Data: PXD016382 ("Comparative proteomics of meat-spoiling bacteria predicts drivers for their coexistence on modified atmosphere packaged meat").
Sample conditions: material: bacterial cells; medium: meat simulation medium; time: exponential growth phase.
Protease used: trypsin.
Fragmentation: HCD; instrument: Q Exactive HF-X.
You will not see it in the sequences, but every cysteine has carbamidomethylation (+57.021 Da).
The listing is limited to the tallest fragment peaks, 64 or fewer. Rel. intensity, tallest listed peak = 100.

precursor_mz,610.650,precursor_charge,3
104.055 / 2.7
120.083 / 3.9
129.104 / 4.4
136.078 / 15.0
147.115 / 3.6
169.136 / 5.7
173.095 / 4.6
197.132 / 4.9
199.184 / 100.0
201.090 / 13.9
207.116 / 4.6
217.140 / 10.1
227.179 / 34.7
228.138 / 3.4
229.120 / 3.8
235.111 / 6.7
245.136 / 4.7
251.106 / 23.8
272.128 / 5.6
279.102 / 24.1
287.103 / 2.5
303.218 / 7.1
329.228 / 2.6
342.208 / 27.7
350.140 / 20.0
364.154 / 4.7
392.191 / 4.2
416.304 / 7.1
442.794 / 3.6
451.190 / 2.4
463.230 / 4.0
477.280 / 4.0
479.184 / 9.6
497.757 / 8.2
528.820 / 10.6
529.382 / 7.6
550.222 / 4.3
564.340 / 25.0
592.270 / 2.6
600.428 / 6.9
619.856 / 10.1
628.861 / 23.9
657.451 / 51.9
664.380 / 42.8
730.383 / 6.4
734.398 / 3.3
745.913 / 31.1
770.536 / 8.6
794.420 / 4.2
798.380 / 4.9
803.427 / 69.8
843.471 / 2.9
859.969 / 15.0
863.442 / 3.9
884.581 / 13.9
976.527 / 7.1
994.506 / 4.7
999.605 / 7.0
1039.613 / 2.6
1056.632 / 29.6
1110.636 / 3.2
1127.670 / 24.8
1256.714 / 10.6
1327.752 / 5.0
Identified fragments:
y1 +K: 147.115
y7: 730.383
y8 +L: 843.471
imm. M: 104.055
Ranked matches:
1. DDKNIAAQMLSDINGPK	0.60
Precursor neutral mass: 1828.928 Da